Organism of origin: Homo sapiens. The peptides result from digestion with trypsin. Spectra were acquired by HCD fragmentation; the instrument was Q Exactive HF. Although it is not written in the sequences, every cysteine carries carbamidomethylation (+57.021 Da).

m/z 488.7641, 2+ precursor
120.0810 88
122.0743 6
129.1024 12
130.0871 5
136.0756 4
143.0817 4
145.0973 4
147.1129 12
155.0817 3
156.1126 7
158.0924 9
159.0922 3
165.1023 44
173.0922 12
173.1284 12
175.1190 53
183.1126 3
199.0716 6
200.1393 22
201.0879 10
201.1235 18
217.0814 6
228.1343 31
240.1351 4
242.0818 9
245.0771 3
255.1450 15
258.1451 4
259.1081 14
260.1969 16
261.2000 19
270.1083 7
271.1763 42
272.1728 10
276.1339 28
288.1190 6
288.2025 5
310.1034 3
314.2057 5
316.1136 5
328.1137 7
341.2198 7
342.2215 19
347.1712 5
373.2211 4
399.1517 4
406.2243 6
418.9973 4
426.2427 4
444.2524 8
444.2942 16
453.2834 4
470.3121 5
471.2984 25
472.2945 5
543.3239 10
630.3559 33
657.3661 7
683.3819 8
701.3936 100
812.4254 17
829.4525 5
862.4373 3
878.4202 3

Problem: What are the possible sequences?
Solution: FQASVATPR
Estimated probability: 99%

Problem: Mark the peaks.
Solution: 175.1190 = y1 | 272.1728 = y2 | 373.2211 = y3 | 444.2524 = y4 | 543.3239 = y5 | 630.3559 = y6 | 701.3936 = y7 | 829.4525 = y8 | 276.1339 = b2 | 347.1712 = b3 | 158.0924 = y1-NH3 | 255.1450 = y2-NH3 | 426.2427 = y4-H2O | 683.3819 = y7-H2O | 812.4254 = y8-NH3 | 406.2243 = y8-H2O++ | 259.1081 = b2-NH3 | 145.0973 = internal-AT-CO | 155.0817 = internal-AT-H2O | 173.0922 = internal-AT | 240.1351 = internal-ASV-H2O | 258.1451 = internal-ASV | 120.0810 = immonium F

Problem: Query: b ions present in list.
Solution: b2 and b3.

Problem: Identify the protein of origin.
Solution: Mannose-binding protein C (MBL2, P11226), residues 158 to 166.